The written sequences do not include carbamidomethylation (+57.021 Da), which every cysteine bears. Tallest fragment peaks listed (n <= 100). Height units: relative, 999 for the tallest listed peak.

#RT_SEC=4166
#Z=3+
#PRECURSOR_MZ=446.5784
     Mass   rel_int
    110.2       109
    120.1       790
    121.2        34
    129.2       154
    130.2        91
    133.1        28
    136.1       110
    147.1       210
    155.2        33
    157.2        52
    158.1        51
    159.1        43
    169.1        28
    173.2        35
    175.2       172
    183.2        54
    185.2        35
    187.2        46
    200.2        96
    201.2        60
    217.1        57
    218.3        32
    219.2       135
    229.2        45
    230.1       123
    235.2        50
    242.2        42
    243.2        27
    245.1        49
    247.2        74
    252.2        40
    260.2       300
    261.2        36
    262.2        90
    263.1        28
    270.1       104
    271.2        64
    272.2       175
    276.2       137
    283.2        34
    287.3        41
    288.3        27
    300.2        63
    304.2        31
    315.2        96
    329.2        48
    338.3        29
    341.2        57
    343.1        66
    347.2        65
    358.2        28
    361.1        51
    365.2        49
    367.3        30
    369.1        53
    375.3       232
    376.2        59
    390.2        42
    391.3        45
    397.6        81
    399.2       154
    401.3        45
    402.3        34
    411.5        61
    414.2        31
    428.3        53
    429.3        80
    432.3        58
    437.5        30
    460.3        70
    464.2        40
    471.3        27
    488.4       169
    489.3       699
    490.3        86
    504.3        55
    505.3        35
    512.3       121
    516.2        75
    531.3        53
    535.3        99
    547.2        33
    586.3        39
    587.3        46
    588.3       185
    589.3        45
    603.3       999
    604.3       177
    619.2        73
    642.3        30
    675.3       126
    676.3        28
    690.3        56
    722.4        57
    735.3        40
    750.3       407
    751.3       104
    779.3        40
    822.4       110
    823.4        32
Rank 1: RFAIDFVGGDLK
Conf.: secure
Modified residues: none | Chemical formula: C62H96N16O17 | Calculated mass: 1336.7139 Da | Share of listed intensity explained: 50% | Cleavages seen: 8 of 11 | Order taken from the database: R1-F2, A3-I4, G9-D10
Matched peaks: Imm-F 120.1 | a1 or y1-H2O 129.2 | y1 147.1 | y2 260.2 | a2 276.2 | b2 304.2 | y3 or b3 375.3 | y4-H2O 414.2 | y4 432.3 | b4 488.4 | y5 489.3 | y5 isotope 490.3 | y6 588.3 | y6 isotope 589.3 | b5 603.3 | b5 isotope 604.3 | y7 735.3 | b6 750.3 | b6 isotope 751.3

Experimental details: The sample analysed here came from Salmonella phage SPN3US. The study asks whether mass spectrometry can characterise the proteome of the giant Salmonella phage SPN3US during liquid infection of Salmonella Typhimurium. Cultures were infected with phage or mock-infected with buffer and sampled at several time points after infection. Whole-cell proteins were separated by SDS-PAGE and each lane was cut into slices for LC-MS/MS. The sample: material: cells; medium: M9CA medium with glucose. Proteins were proteolysed with trypsin. Analysis was carried out on Orbitrap Fusion Lumos. MS2 resolution: low (0.5 m/z tolerance).